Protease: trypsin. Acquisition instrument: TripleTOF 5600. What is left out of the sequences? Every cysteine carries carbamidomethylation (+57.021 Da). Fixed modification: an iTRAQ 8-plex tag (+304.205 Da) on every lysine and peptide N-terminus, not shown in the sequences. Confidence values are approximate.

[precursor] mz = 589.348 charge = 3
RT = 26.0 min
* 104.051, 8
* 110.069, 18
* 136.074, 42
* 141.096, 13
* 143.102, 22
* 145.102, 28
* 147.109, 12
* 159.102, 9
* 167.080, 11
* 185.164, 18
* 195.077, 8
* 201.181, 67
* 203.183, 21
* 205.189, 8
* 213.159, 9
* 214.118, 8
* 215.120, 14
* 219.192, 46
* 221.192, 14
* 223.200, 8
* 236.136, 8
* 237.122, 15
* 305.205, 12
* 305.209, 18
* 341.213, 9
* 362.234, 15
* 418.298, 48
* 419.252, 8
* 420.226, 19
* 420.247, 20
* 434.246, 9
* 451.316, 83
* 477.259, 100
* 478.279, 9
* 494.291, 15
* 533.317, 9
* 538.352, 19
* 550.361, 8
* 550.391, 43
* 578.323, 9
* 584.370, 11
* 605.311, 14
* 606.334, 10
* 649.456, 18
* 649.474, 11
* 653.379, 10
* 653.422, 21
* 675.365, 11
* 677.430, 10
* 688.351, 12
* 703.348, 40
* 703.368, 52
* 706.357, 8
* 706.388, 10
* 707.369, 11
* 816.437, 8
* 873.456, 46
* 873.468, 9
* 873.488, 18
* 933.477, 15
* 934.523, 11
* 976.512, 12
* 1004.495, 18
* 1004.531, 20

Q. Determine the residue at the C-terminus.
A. That is lysine (K).

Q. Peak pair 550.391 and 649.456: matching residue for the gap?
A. The difference is 99.065, which corresponds to valine (V), residue mass 99.068.

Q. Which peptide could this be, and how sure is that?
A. GDPEIGMLVVK
Match probability: 0.99

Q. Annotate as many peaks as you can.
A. {"immonium M": 104.051, "whole tag": 305.209, "b1": 362.234, "y1": 451.316, "b2": 477.259, "y2": 550.391, "y3": 649.456, "b4": 703.348, "b5": 816.437, "b6": 873.456, "b7": 1004.495}